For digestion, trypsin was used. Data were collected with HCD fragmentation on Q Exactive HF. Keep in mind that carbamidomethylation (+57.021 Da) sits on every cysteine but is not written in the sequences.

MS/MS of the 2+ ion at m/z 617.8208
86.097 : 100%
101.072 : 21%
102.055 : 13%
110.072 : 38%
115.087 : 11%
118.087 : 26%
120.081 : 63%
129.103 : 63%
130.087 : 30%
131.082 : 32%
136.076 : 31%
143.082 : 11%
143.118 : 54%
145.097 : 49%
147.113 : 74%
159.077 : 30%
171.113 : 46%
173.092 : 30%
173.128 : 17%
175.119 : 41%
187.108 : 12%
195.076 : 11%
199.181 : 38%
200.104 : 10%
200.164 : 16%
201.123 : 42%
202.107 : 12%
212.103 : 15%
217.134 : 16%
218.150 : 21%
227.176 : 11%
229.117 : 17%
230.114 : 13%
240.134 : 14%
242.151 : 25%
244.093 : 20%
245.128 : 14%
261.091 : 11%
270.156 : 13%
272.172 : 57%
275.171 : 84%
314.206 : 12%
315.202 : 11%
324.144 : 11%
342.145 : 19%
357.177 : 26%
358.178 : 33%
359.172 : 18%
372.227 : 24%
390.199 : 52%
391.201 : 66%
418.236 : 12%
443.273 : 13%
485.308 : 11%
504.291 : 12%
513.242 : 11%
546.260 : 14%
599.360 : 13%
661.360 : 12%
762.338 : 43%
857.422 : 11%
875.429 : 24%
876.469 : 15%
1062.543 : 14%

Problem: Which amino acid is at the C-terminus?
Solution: Lysine (K).

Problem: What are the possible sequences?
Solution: TAGEYEVLGPAK - 99%

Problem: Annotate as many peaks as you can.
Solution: 86.097 immonium L/I, 102.055 immonium E, 129.103 y1-H2O+, 130.087 y1-NH3+, 136.076 immonium Y, 145.097 a2+, 147.113 y1+, 173.092 b2+, 201.123 y2-NH3+, 212.103 b3-H2O+, 218.150 y2+, 230.114 b3+, 315.202 y3+, 372.227 y4+, 485.308 y5+, 1062.543 y10+

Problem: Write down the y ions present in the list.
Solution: y1, y2, y3, y4, y5 and y10.

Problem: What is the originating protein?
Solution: Uncharacterized protein (C09F9.1, O62058, Caenorhabditis elegans), residues 2 to 13.

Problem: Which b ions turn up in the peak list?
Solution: b2 and b3.

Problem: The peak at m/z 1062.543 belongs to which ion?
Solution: What appears at m/z 1062.543 is y10+, namely the last 10 residues (GEYEVLGPAK), charge 1+.